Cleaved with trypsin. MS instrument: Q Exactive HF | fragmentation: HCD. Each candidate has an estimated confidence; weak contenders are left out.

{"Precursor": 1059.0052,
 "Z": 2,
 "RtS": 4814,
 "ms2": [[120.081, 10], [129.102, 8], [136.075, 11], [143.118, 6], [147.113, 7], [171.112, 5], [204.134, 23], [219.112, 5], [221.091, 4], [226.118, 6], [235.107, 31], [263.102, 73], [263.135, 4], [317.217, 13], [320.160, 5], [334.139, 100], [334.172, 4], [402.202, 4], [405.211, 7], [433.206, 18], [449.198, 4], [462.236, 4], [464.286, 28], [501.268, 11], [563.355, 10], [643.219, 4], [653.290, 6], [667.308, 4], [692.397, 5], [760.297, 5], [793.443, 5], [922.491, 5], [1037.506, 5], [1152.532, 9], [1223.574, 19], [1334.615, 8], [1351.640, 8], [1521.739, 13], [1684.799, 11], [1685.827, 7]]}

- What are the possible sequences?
  DFAVYGLQADDETEVFLGK
Assignment confidence: 99%
Competing matches: none found

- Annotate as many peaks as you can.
  immonium F 120.081
y1-18 129.102
immonium Y 136.075
int AV-28 143.118
y1 147.113
int AV 171.112
y2 204.134
int FA 219.112
int YG 221.091
a2 235.107
b2 263.102
y3 317.217
int VYG 320.160
b3 334.139
a4 405.211
b4 433.206
int YGLQ 462.236
y4 464.286
y5 563.355
b6 653.290
y6 692.397
y7 793.443
y8 922.491
y9 1037.506
y10 1152.532
y11 1223.574
y12-17 1334.615
y12 1351.640
y14 1521.739
y15 1684.799

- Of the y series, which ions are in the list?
  y1, y2, y3, y4, y5, y6, y7, y8, y9, y10, y11, y12, y14 and y15.

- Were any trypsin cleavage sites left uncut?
  None were missed.

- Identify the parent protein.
  Sperm-associated antigen 4 protein (Spag4, Q9JJF2), residues 357 to 375.